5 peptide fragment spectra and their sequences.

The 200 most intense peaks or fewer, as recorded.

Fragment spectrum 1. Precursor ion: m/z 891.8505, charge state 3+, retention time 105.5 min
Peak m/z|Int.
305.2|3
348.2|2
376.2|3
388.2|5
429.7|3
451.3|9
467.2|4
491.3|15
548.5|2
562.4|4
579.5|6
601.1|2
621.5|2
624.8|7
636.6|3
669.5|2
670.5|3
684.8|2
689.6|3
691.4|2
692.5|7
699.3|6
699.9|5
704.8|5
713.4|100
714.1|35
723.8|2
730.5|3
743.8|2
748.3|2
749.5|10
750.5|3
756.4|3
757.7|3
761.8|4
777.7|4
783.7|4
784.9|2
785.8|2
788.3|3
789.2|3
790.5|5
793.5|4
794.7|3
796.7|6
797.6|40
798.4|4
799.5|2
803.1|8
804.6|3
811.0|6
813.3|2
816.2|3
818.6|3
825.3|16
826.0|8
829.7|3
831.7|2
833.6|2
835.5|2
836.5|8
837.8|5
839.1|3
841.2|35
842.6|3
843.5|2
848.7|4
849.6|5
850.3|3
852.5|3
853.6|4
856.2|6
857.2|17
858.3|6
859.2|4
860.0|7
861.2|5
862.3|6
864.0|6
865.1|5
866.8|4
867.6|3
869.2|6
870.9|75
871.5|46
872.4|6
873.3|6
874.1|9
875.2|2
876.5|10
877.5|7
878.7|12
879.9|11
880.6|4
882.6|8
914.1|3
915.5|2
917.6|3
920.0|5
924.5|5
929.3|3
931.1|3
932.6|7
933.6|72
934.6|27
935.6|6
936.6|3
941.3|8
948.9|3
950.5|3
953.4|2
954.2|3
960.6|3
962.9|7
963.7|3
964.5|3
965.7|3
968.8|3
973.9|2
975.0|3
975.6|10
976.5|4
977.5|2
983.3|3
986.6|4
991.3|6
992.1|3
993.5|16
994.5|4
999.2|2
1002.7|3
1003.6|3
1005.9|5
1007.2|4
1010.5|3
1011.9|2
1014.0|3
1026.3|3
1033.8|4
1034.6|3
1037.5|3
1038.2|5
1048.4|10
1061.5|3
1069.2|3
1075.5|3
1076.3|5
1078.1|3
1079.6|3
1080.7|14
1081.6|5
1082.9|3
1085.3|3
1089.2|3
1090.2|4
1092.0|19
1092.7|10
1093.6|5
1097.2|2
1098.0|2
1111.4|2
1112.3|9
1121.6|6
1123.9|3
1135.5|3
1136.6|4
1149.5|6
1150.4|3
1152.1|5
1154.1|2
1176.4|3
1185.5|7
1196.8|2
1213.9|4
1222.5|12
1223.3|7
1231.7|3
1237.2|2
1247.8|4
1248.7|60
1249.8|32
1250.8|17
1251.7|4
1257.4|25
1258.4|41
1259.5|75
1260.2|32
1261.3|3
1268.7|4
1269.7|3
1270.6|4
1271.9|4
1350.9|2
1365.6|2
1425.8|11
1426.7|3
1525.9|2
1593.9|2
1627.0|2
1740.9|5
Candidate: [TMTpro]-ADSNTTVK[TMTpro]PAFPSGLQK[TMTpro], probability 0.99
Calculated monoisotopic mass: 2672.5319 Da | Precursor error: -0.8 ppm | Cleavages seen: 11 of 16 | Organism: Homo sapiens
Assigned peaks: 376.2: b1; 451.3: y1; 491.3: b2; 713.4: b8^2; 749.5: y4; 750.5: y4+i; 793.5: b5; 797.6: b10^2; 836.5: y5; 841.2: y10^2; 870.9: b11^2; 876.5: b6-H2O; 933.6: y6; 934.6: y6+i; 975.6: b7-H2O; 993.5: b7; 994.5: b7+i; 1048.4: b15^2; 1080.7: y7; 1081.6: y7+i; 1092.0: y15^2; 1112.3: b16^2; 1248.7: y9; 1249.8: y9+i; 1425.8: b8; 1426.7: b8+i; 1593.9: b10

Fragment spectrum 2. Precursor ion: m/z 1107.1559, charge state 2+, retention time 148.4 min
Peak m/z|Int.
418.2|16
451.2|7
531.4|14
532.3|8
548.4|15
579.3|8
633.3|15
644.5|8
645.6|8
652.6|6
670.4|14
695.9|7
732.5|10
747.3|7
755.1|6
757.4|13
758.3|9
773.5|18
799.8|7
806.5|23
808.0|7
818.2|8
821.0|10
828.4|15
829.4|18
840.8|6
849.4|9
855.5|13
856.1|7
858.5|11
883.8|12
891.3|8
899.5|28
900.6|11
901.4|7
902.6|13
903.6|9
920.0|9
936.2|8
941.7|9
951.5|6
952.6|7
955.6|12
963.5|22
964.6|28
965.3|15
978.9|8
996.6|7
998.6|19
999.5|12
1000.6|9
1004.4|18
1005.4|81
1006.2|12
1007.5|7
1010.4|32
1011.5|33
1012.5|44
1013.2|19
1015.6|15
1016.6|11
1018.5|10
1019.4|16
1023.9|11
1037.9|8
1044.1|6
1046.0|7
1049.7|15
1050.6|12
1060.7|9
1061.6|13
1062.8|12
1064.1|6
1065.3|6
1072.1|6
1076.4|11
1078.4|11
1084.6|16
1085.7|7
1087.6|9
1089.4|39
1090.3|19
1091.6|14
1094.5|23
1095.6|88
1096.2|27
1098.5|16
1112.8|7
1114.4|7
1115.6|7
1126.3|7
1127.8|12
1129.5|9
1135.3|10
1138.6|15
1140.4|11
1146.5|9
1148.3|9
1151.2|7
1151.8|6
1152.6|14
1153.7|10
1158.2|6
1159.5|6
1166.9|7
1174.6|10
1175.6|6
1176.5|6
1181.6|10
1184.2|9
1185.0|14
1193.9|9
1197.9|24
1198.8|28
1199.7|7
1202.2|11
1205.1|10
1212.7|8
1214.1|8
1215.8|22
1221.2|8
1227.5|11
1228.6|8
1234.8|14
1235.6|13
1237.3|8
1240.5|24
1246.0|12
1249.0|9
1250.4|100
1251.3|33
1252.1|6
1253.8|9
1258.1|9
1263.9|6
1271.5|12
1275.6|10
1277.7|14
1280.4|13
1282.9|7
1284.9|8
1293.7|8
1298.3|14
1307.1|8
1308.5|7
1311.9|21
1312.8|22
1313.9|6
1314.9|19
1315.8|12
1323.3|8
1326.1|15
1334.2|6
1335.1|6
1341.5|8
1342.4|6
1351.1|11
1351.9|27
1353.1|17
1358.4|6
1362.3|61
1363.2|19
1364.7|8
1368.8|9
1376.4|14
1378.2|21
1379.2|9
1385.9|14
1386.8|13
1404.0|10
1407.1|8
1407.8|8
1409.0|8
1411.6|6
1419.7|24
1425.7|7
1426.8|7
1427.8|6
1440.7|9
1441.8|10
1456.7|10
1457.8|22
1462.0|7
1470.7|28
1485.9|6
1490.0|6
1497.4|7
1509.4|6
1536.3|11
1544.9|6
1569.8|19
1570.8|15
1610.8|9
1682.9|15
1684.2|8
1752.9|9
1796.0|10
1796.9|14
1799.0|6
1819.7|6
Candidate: [TMTpro]-IIIEELSLVAASPTLSPR, probability 0.99
Calculated monoisotopic mass: 2212.3003 Da | Precursor error: -1.4 ppm | Cleavages seen: 11 of 17 | Organism: Homo sapiens
Assigned peaks: 418.2: b1; 531.4: b2; 644.5: b3; 670.4: y6; 757.4: y7; 758.3: y7+i; 773.5: b4; 828.4: y8; 899.5: y9; 900.6: y9+i; 902.6: b5; 903.6: b5+i; 998.6: y10; 999.5: y10+i; 1015.6: b6; 1016.6: b6+i; 1084.6: b7-H2O; 1085.7: b7-H2O+i; 1098.5: precursor-H2O^2; 1197.9: b8-H2O; 1198.8: y12; 1199.7: y12+i; 1215.8: b8; 1311.9: y13; 1312.8: y13+i; 1314.9: b9; 1315.8: b9+i; 1385.9: b10; 1386.8: b10+i; 1440.7: y14; 1441.8: y14+i; 1569.8: y15; 1570.8: y15+i; 1682.9: y16; 1796.0: y17

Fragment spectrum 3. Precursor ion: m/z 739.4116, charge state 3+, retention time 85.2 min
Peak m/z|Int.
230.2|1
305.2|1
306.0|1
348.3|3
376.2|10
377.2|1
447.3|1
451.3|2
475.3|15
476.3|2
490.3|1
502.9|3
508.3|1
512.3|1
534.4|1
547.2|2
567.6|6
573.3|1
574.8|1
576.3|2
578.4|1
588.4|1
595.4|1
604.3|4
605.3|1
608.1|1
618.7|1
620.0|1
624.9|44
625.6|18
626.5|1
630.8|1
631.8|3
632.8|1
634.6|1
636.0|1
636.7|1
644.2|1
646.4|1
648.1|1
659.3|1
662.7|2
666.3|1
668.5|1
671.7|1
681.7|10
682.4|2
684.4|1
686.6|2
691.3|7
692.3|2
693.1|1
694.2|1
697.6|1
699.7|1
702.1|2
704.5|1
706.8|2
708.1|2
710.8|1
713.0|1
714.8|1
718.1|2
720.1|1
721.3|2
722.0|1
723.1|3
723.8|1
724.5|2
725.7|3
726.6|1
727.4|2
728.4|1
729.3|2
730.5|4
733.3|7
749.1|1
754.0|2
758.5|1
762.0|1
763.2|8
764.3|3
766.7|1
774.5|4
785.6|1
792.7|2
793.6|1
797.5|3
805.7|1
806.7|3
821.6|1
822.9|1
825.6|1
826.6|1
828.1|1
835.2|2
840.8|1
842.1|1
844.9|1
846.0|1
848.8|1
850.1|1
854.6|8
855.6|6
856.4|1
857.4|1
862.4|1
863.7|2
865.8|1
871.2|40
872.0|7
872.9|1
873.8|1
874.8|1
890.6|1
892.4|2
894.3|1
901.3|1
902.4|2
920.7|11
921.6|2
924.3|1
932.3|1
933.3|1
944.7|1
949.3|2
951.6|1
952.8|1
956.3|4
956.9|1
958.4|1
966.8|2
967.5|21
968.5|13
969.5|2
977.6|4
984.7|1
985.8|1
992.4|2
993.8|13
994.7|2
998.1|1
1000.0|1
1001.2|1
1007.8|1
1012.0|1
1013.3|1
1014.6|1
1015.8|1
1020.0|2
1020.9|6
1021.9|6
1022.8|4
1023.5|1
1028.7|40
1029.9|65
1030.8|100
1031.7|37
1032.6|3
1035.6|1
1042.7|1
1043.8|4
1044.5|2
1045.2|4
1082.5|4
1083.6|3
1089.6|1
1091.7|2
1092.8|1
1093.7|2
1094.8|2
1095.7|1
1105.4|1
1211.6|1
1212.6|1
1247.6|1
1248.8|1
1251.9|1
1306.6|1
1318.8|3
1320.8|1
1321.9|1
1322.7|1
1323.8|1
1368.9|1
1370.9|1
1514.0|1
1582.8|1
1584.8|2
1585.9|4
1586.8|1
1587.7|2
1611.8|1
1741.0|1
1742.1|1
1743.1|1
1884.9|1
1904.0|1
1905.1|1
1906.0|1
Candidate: [TMTpro]-EEELSLQDITM[Oxidation]RK[TMTpro], probability 0.90
Calculated monoisotopic mass: 2215.2015 Da | Precursor error: +5.2 ppm | Cleavages seen: 5 of 12 | Organism: Homo sapiens
Assigned peaks: 567.6: b7^2; 624.9: b8^2; 662.7: y8^2; 681.7: b9^2; 754.0: y10-H2O^2; 763.2: y10^2; 892.4: b5

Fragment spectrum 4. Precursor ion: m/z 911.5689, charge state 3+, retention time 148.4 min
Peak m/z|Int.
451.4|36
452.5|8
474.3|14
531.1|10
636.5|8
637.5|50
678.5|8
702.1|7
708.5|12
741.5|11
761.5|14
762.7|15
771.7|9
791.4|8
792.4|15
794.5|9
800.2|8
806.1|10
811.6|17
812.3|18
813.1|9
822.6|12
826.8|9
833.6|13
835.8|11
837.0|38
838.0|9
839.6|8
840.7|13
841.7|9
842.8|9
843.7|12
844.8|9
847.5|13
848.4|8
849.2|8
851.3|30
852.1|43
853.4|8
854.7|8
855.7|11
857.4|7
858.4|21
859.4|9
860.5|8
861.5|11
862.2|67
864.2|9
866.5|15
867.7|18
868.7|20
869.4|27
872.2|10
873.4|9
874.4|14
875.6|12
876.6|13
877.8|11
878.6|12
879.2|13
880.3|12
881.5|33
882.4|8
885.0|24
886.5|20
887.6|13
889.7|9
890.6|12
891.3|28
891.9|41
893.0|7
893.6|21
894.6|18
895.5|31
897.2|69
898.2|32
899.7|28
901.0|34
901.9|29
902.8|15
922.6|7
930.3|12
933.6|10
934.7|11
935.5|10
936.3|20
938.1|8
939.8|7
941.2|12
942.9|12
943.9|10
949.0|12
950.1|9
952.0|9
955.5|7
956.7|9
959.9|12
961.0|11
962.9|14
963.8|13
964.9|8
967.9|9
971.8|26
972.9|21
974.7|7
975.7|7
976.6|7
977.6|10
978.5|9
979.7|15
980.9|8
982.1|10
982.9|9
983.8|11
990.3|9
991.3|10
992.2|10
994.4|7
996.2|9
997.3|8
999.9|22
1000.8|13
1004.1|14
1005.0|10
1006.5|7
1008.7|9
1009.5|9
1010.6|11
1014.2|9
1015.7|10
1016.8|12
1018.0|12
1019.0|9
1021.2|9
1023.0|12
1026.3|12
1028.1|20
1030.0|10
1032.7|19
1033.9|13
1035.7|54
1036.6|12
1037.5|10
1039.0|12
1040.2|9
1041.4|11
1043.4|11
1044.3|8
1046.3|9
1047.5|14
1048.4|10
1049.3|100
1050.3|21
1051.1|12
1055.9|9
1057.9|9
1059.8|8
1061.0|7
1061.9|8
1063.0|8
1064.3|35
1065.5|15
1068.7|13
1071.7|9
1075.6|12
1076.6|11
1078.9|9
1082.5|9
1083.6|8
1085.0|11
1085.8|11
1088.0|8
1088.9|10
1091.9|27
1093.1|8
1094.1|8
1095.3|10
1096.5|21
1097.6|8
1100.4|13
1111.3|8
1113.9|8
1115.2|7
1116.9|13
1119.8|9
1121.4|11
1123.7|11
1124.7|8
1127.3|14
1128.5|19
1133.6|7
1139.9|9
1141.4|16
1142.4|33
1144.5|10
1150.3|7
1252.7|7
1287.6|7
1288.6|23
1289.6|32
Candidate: [TMTpro]-FVFAAVK[TMTpro]DTILQLNLK[TMTpro], probability 0.90
Calculated monoisotopic mass: 2731.6822 Da | Precursor error: +1.0 ppm | Cleavages seen: 5 of 15
Assigned peaks: 451.4: y1; 452.5: y1+i; 678.5: y3; 851.3: b10^2; 971.8: b12^2; 1032.7: y6; 1091.9: y14^2

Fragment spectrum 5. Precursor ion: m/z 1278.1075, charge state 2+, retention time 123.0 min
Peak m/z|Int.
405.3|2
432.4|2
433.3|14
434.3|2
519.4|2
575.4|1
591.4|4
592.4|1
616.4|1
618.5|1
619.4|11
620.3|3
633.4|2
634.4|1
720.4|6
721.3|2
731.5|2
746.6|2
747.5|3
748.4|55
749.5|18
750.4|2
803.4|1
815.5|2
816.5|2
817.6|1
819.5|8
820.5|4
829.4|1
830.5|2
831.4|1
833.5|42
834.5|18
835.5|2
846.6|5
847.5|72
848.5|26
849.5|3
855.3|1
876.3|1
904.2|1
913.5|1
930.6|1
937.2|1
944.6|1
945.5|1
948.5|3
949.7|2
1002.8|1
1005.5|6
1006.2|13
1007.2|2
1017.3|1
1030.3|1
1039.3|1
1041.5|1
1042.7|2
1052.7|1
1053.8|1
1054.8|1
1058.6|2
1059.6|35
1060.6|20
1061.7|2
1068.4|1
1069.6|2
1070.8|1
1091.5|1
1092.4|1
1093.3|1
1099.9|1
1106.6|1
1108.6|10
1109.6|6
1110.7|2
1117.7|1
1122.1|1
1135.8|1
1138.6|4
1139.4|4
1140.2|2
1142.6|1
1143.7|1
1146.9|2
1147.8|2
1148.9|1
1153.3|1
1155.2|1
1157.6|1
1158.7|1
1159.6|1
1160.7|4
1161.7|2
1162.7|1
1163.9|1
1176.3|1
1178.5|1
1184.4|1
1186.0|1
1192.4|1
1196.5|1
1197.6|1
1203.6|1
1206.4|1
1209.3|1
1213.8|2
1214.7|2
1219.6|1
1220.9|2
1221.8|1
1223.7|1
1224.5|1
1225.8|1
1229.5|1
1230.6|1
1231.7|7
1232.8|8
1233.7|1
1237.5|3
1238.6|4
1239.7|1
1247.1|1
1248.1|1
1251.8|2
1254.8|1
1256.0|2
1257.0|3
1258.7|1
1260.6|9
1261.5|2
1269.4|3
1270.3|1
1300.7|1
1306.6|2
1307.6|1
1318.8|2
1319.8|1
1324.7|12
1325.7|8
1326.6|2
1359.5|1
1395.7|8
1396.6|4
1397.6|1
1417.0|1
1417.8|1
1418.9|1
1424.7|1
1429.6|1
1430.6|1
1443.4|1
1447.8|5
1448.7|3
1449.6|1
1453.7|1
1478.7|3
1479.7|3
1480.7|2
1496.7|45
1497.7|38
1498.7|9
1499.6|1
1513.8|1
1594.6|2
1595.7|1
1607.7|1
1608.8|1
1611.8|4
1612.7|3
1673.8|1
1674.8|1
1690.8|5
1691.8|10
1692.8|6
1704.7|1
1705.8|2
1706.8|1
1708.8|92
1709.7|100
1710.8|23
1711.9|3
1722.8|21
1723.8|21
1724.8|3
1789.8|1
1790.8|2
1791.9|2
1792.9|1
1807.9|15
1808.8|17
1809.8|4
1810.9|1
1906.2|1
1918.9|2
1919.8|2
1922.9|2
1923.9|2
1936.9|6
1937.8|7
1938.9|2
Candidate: [TMTpro]-QWEVPDTASEC[Carbamidomethyl]DSLNSSIGR, probability 0.99
Calculated monoisotopic mass: 2554.1930 Da | Precursor error: +2.9 ppm | Cleavages seen: 14 of 19 | Organism: Homo sapiens
Assigned peaks: 433.3: b1; 434.3: b1+i; 591.4: a2; 619.4: b2; 620.3: b2+i; 633.4: y6; 634.4: y6+i; 720.4: a3; 748.4: b3; 749.5: b3+i; 816.5: y8-NH3; 817.6: y8-NH3+i; 819.5: a4; 830.5: b4-NH3; 831.4: b4-NH3+i; 833.5: y8; 834.5: y8+i; 847.5: b4; 848.5: b4+i; 948.5: y9; 949.7: y9+i; 1059.6: b6; 1060.6: b6+i; 1108.6: y10; 1109.6: y10+i; 1160.7: b7; 1161.7: b7+i; 1231.7: b8; 1237.5: y11; 1318.8: b9; 1319.8: b9+i; 1324.7: y12; 1325.7: y12+i; 1395.7: y13; 1396.6: y13+i; 1447.8: b10; 1448.7: b10+i; 1478.7: y14-H2O; 1479.7: y14-NH3; 1480.7: y14-NH3+i; 1496.7: y14; 1497.7: y14+i; 1611.8: y15; 1612.7: y15+i; 1690.8: y16-H2O; 1691.8: y16-NH3; 1692.8: y16-NH3+i; 1708.8: y16; 1709.7: y16+i; 1722.8: b12; 1723.8: b12+i; 1790.8: y17-NH3; 1807.9: y17; 1808.8: y17+i; 1809.8: b13; 1810.9: b13+i; 1919.8: y18-NH3; 1936.9: y18; 1937.8: y18+i

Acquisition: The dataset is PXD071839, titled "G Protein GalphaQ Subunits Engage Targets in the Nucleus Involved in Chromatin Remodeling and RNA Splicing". Biological source: Homo sapiens. Sample details: strain: HEK293A; material: cells; extract: streptavidin pulldown of biotinylated proteins; multiplexed conditions: Galphaq(Q209L)-TurboID, Galphaq(wild type)-TurboID, TurboID-CaaX control. The peptides come from proteins digested with trypsin. MS2 spectra: CID, acquired on Orbitrap Fusion. MS2 resolution: low (0.5 m/z tolerance).